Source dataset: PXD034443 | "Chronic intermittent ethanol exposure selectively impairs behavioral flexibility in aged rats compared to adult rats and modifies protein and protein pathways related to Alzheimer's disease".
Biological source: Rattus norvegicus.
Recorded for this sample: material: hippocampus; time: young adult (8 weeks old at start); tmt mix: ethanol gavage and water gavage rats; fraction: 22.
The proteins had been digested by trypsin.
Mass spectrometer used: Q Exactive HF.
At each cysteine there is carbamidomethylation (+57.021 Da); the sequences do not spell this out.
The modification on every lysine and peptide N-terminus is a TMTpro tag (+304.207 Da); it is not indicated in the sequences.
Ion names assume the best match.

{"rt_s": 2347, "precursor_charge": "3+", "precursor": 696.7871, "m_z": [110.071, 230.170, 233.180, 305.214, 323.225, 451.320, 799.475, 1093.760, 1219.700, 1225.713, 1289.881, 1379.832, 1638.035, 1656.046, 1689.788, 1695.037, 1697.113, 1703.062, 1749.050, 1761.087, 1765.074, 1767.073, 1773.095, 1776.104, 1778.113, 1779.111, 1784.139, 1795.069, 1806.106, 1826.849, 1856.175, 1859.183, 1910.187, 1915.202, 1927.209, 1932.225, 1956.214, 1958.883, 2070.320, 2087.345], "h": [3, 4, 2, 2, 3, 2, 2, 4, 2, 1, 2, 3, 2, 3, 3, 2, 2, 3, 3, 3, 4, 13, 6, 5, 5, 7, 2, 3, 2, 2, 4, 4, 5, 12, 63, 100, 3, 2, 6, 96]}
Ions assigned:
y1: 451.320
y4: 1093.760
y6: 1289.881
y10: 1697.113
b5: 799.475
b10: 1638.035
whole tag: 305.214
Proposed peptide: SGPPRPVPLKK
Confidence in the match: 90%
Modified residues: only the fixed ones | Error: -0.3 ppm | Matched intensity: 4% | Bond coverage: 4 of 10 | Observed mass: 2087.339 Da